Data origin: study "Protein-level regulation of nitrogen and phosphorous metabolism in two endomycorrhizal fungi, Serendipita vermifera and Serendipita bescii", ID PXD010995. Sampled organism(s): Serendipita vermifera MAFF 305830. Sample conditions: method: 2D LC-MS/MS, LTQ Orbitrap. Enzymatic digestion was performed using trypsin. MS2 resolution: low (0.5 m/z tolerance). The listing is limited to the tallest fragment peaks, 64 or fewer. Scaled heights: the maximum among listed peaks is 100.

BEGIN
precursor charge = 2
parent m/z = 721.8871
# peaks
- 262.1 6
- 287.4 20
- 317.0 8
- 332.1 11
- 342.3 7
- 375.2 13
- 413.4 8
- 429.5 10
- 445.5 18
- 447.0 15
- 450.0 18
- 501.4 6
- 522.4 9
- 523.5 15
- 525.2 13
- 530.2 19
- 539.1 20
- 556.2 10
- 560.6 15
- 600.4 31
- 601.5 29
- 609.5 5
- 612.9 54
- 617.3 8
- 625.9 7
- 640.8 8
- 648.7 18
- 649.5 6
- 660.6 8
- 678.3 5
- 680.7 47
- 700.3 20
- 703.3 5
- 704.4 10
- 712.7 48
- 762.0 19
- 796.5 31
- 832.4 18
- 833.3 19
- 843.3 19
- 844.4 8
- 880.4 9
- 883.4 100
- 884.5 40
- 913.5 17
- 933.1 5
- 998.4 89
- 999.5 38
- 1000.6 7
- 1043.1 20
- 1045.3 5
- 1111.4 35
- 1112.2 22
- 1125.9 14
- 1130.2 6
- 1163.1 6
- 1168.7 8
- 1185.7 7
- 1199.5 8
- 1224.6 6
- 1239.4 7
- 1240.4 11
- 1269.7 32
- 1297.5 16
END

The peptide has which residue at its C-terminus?
K (lysine).

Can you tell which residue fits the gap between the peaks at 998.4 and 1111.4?
The gap comes to 113.0. The residue that fits is leucine or isoleucine (L/I), residue mass 113.1.

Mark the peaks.
317.0 (y3); 600.4 (y6); 883.4 (y9); 998.4 (y10); 1111.4 (y11); 556.2 (y11++); 1224.6 (y12); 612.9 (y12++); 332.1 (b3); 843.3 (b8); 1239.4 (b12); 700.3 (a7); 712.7 (prec-H2O++); 844.4 (b8 isotope); 884.5 (y9 isotope); 999.5 (y10 isotope); 1112.2 (y11 isotope)

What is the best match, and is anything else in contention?
AFIIDPADPDALGK
How sure: 99%

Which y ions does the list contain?
y3, y6, y9, y10, y11 and y12.